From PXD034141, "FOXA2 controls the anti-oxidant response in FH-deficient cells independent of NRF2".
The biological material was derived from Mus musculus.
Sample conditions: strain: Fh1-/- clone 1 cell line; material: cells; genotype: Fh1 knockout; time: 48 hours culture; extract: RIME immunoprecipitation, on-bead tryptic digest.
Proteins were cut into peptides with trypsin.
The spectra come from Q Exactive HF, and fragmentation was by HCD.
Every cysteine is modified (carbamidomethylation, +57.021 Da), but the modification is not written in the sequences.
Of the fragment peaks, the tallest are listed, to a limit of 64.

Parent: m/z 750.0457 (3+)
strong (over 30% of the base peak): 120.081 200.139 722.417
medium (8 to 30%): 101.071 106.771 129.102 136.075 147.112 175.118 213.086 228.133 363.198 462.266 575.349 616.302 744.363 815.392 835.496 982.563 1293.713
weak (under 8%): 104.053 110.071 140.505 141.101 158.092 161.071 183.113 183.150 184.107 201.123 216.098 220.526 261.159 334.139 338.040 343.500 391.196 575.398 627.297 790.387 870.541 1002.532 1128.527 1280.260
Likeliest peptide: NIYSFNTDPDVFLFLVSTR
Posterior probability: 99%
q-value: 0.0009; Protein: Lymphocyte-specific helicase (Hells, Q60848); Location: 640-658; Neutral mass: 2247.115 Da; Order taken from the database: N1-I2, S4-D8, P9-V11, S17-T18
Marked peaks: 120.081 Imm-F, 200.139 a2, 722.417 y6, 136.075 Imm-Y, 575.349 y5, 462.266 y4, 213.086 internal-DP, 363.198 y3, 175.118 y1, 982.563 y8, 744.363 p-NH3^3, 835.496 y7, 1293.713 y11, 228.133 b2, 261.159 internal-FL, 158.092 y1-NH3, 391.196 b3, 216.098 internal-NT